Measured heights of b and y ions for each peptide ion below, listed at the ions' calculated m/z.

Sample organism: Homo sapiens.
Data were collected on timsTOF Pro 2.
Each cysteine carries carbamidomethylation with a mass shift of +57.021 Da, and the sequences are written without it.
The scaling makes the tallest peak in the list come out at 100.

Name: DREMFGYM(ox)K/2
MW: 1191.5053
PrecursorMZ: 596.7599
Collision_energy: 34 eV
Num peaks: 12
401.1779 20 b3
457.2115 12 y3
514.2330 29 y4
532.2184 38 b4
661.3014 12 y5
679.2868 24 b5
736.3083 100 b6
792.3419 18 y6
899.3716 38 b7
921.3845 21 y7
1046.4070 26 b8
1077.4856 26 y8

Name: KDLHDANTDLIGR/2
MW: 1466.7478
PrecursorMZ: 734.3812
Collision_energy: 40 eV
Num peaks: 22
232.1404 27 y2
244.1292 22 b2
345.2245 27 y3
357.2133 64 b3
458.3085 59 y4
494.2722 50 b4
573.3355 54 y5
609.2991 51 b5
674.3832 24 y6
680.3362 38 b6
788.4261 46 y7
794.3792 24 b7
859.4632 100 y8
895.4268 62 b8
974.4902 91 y9
1010.4537 96 b9
1111.5491 53 y10
1123.5378 21 b10
1224.6332 23 y11
1236.6219 21 b11
1293.6433 9 b12
1339.6600 23 y12

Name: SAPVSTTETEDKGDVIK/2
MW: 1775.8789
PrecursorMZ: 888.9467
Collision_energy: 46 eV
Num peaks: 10
256.1292 100 b3
543.2773 38 b6
659.4086 56 y6
773.3676 58 b8
774.4356 43 y7
903.4782 46 y8
1004.5259 60 y9
1133.5685 31 y10
1234.6161 36 y11
1422.6958 16 y13

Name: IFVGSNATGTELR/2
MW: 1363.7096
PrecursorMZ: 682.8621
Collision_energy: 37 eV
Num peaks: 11
261.1598 79 b2
417.2456 100 y3
417.2496 50 b4
518.2933 68 y4
575.3148 95 y5
676.3624 69 y6
747.3995 12 y7
861.4424 51 y8
948.4745 65 y9
1005.4960 45 y10
1104.5643 27 y11